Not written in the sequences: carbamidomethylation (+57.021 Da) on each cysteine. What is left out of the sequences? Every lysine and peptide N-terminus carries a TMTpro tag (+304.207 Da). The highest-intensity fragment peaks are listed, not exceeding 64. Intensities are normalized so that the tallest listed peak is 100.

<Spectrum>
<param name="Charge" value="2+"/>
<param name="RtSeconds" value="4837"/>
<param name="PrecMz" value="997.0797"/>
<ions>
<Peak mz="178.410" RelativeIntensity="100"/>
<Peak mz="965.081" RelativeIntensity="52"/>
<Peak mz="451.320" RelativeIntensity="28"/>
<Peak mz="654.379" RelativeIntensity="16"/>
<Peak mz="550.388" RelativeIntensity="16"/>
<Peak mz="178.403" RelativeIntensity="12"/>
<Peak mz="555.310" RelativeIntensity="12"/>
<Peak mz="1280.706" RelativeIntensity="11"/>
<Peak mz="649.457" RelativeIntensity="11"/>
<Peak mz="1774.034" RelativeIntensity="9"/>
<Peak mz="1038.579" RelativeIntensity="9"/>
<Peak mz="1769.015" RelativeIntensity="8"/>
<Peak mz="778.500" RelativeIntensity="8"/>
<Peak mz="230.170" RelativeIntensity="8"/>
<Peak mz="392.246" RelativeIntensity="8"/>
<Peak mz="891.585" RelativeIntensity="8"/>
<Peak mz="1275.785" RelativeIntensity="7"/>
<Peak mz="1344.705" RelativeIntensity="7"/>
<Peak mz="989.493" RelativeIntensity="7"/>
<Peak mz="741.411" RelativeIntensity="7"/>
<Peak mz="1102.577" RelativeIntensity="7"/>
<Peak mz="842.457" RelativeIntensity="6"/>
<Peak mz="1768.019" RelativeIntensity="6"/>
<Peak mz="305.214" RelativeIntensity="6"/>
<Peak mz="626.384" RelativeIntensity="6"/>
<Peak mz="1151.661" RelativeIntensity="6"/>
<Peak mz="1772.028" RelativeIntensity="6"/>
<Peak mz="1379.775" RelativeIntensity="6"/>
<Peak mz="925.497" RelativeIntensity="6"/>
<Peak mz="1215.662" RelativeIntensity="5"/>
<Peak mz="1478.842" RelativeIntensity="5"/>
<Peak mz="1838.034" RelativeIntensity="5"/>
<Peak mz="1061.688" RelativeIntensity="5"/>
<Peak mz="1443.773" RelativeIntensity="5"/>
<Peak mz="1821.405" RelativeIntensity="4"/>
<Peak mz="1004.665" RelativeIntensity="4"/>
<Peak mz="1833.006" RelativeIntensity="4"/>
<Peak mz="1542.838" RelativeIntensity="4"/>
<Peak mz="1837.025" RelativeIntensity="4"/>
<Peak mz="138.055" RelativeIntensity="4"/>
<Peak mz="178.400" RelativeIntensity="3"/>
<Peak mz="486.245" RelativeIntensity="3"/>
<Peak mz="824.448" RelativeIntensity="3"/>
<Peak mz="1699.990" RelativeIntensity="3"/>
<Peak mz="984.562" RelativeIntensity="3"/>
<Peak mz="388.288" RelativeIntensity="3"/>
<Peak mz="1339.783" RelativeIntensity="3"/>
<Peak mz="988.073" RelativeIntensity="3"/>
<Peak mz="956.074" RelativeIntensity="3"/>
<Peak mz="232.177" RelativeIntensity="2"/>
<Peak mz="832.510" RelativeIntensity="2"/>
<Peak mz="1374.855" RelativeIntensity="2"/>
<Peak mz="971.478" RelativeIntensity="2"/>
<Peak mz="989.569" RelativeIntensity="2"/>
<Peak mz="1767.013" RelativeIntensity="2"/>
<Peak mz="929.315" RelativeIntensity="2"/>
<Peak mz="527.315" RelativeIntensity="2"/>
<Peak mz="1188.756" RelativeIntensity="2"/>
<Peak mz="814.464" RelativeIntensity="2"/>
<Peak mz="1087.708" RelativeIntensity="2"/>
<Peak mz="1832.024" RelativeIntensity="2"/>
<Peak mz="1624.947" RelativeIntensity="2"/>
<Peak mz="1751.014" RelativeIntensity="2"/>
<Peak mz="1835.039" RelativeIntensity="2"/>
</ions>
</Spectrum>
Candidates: {"SYVSTM[Oxidation]ILEVVK": 0.99}
Mods: oxidation on M6
Calculated monoisotopic mass: 1992.1462 Da
Protein match: Fanconi anemia group I protein (FANCI, Q9NVI1)
Location: 358-369
Organism: Homo sapiens
Precursor neutral mass: 1992.145 Da
Fragment ions:
precursor-CH4SO^2	965.081
y1	451.320
b3	654.379
y2	550.388
b2	555.310
b9-CH4SO	1280.706
y3	649.457
b7-CH4SO	1038.579
y4	778.500
b1	392.246
y5	891.585
y9-CH4SO	1275.785
b9	1344.705
b6	989.493
b4	741.411
b7	1102.577
b5	842.457
tag ion	305.214
a3	626.384
b8-CH4SO	1151.661
b10-CH4SO	1379.775
b6-CH4SO	925.497
b8	1215.662
b11-CH4SO	1478.842
b10	1443.773
y6	1004.665
b11	1542.838
b5-H2O	824.448
y9	1339.783
precursor-H2O^2	988.073
y10-CH4SO	1374.855
b6-H2O	971.478
a2	527.315
y8-CH4SO	1188.756
a5	814.464
y7-CH4SO	1087.708

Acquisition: Organism(s): Homo sapiens. The sample: strain: HCT116; material: cell lysate; extract: soluble fraction after 48-58 °C heat gradient; multiplexed treatments: water control, O-acetyl-ADP-ribose, ADP-ribose, nicotinamide, NAD, AMP (1 mM each). The enzyme used for digestion was trypsin. Tandem mass spectra were obtained on Orbitrap Fusion Lumos by means of HCD fragmentation.